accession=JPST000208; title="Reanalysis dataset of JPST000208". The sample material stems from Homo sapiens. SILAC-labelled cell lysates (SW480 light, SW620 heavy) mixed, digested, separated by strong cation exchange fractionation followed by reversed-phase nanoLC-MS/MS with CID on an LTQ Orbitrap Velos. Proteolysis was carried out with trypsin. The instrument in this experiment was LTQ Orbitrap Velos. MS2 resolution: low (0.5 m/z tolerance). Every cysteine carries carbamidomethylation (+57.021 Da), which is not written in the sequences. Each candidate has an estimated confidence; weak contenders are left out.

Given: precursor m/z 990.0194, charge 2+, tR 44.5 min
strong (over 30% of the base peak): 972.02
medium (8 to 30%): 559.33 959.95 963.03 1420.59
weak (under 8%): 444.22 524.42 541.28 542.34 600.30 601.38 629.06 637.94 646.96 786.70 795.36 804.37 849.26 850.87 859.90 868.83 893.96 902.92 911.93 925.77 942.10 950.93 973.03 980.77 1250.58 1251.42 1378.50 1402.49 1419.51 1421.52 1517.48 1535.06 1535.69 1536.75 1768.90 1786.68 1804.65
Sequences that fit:
  IEESIDRVYSLDDIRR (very likely)
Monoisotopic mass: 1978.0120 Da
Precursor mass error: +6.2 ppm
Matched intensity: 33%
Bond coverage: 4 of 15
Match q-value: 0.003
Source protein: DNA replication licensing factor MCM6 (MCM6, Q14566)
Protein positions: 559-574
Taxon: Homo sapiens
Neutral mass: 1978.024 Da
Fragment annotation: 444.22 is y3, 541.28 is y4-H2O, 559.33 is y4, 637.94 is y10-H2O^2, 646.96 is y10^2, 795.36 is y13-H2O^2, 859.90 is y14-H2O^2, 902.92 is b15^2, 1402.49 is b12-H2O, 1420.59 is b12, 1421.52 is b12 M+1, 1517.48 is b13-H2O, 1535.69 is b13, 1536.75 is b13 M+1, 1786.68 is b15-H2O, 1804.65 is b15